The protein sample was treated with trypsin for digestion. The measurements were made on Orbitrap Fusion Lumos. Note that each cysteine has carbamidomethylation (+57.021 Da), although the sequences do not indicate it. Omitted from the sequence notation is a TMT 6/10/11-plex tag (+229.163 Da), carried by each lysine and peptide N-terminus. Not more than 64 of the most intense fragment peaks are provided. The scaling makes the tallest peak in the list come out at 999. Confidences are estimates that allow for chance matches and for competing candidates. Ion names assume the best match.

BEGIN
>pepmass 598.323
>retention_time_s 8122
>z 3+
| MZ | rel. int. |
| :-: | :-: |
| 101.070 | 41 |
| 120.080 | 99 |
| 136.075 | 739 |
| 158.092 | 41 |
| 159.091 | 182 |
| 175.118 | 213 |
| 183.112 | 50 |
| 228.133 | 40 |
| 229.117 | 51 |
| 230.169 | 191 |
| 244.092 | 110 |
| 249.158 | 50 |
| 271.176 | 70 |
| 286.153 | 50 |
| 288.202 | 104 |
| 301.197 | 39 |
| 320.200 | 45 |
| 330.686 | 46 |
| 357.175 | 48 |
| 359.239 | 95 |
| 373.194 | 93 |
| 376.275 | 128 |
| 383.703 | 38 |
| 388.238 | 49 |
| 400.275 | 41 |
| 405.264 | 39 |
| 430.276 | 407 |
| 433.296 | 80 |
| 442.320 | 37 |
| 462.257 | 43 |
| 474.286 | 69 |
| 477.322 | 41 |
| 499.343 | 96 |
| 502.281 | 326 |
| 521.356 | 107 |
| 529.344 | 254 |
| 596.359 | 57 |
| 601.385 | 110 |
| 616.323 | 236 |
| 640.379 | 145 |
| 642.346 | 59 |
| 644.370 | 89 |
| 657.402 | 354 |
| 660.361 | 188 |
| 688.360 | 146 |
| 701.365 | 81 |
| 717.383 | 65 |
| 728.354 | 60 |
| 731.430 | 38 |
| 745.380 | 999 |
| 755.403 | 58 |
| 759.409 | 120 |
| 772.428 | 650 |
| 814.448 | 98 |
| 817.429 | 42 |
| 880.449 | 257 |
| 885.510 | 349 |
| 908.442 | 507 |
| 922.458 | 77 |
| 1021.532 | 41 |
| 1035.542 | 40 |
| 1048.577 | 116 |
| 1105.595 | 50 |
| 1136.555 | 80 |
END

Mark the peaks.
y1+ +R (175.118); y2+ +L (288.202); y3+ +A (359.239); y4+ +A (430.276); y5+ +V (529.344); y6+ +Q (657.402); y7+ +D (772.428); y8+ +L (885.510); y9+ +Y (1048.577); y10+ +G (1105.595); b2+ +TG (388.238); b3+ +N (502.281); b4+ +W (688.360); b5+ +G (745.380); b6+ +Y (908.442); b7+ +L (1021.532); b8+ +D (1136.555); y1-NH3+ (158.092); y2-NH3+ (271.176); y6-NH3+ (640.379); y7-NH3+ (755.403); b5-NH3+ (728.354); a3+ (474.286); a4+ (660.361); a5+ (717.383); a6+ (880.449); QV internal (228.133); LD internal (229.117); DQ internal (244.092); LDQ internal (357.175); imm. Q (101.070); imm. Y (136.075); imm. W (159.091); cleaved tag (230.169)

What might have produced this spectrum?
TGNWGYLDQVAALR (0.99)

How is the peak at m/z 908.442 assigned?
The ion observed at m/z 908.442 is b6+. It represents the first 6 residues (TGNWGY), charge 1+.

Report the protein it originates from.
Carboxylic ester hydrolase (CES2, A0ABI7W7D5), residues 212 to 225.

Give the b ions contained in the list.
b2, b3, b4, b5, b6, b7 and b8.